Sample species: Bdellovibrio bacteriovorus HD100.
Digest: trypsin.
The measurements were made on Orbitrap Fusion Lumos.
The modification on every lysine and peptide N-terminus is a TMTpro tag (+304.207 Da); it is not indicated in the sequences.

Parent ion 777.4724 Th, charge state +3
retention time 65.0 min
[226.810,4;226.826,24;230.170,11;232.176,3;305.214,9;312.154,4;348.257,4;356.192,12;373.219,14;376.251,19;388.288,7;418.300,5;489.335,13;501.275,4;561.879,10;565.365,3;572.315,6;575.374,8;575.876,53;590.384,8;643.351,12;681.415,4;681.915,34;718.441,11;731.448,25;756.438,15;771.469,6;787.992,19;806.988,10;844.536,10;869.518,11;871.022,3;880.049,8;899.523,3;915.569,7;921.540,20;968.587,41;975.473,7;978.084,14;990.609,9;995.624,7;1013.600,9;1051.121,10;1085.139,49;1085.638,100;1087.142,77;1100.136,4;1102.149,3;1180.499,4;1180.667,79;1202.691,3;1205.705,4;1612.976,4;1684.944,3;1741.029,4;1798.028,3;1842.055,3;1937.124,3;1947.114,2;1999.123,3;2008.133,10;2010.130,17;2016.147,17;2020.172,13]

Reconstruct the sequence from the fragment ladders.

A neutral mass of 2329.395 Da follows from the precursor at m/z 777.4724 with charge 3+.

y ladder as read from the C-terminus, with water plus a proton (19.018) as the base:
y(n) 373.219: +354.201 = residues not identified by this step
y(n) 501.275: +128.056 = Q
y(n) 572.315: +71.040 = A
y(n) 643.351: +71.036 = A
y(n) 756.438: +113.087 = L/I
y(n) 869.518: +113.080 = L/I
y(n) 968.587: +99.069 = V
y(n) 1180.667: +212.080 = perhaps D + P (order unknown)
y(n) 1612.976: +432.309 = K(+304.21)
y(n) 1741.029: +128.053 = Q
MH+ minus the last y ion: 589.37 = perhaps V + W, after taking off the terminal +304.21 (order unknown)

b series, N-terminal residue first, counted from a proton (1.007):
b1 376.251: +375.244 = A with the terminal +304.21
b2 489.335: +113.084 = L/I
b3 590.384: +101.049 = T
b4 718.441: +128.057 = Q

So far the sequence reads ALTQK<212.080>VLLAAQ<354.201>, with masses in place of the unread parts. Each L may be isoleucine.

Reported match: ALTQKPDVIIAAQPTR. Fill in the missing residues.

- PD: calculated 212.080, observed 212.080
- PTR: calculated 354.202, observed 354.201
Its calculated mass is 2329.398 Da, and the precursor gives 2329.395.

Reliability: 99%
Identified fragments: 373.219 (y3) | 501.275 (y4) | 572.315 (y5) | 643.351 (y6) | 756.438 (y7) | 869.518 (y8) | 968.587 (y9) | 1180.667 (y11) | 1612.976 (y12) | 806.988 (y12^2) | 1741.029 (y13) | 871.022 (y13^2) | 921.540 (y14^2) | 978.084 (y15^2) | 376.251 (b1) | 489.335 (b2) | 590.384 (b3) | 718.441 (b4) | 575.876 (b5^2) | 681.915 (b7^2) | 731.448 (b8^2) | 787.992 (b9^2) | 844.536 (b10^2) | 880.049 (b11^2) | 915.569 (b12^2) | 356.192 (y3-NH3) | 348.257 (a1) | 771.469 (parent-H2O^3) | 312.154 (int. PDV) | 305.214 (cleaved tag)